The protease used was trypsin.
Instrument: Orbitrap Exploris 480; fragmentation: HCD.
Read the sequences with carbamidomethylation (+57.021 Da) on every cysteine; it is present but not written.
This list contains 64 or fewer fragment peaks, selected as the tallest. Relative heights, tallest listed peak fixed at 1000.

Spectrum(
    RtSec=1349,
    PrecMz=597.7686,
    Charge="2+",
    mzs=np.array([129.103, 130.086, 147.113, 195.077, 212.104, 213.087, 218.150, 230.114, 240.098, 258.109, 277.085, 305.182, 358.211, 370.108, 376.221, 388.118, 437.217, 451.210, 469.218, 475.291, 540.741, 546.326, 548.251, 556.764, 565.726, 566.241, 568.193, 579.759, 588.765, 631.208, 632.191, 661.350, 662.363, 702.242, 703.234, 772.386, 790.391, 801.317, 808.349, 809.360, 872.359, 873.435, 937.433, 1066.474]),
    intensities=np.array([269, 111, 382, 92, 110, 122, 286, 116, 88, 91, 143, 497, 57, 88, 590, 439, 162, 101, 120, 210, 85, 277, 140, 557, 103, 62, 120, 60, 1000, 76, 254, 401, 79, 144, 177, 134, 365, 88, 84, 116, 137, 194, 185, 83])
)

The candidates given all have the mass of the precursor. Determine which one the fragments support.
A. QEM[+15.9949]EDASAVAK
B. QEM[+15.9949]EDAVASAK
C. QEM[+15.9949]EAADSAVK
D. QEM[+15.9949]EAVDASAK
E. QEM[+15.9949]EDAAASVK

B
Matched b and y ions by option: 10 for A, 12 for B, 7 for C, 10 for D and 9 for E.

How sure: 0.99
Assignments: 129.103 y_1-H2O, 130.086 y_1-NH3, 147.113 y_1, 218.150 y_2, 230.114 a_2, 240.098 b_2-H2O, 258.109 b_2, 277.085 EM[+15.9949] internal, 305.182 y_3, 358.211 y_4-H2O, 376.221 y_4, 388.118 b_3-NH3, 437.217 y_9-CH4SO++, 469.218 y_9++, 475.291 y_5, 546.326 y_6, 588.765 precursor-H2O++, 631.208 b_5-H2O, 632.191 b_5-NH3, 661.350 y_7, 702.242 b_6-H2O, 703.234 b_6-NH3, 772.386 y_8-H2O, 790.391 y_8, 801.317 b_7-H2O, 872.359 b_8-H2O, 873.435 y_9-CH4SO, 937.433 y_9, 1066.474 y_10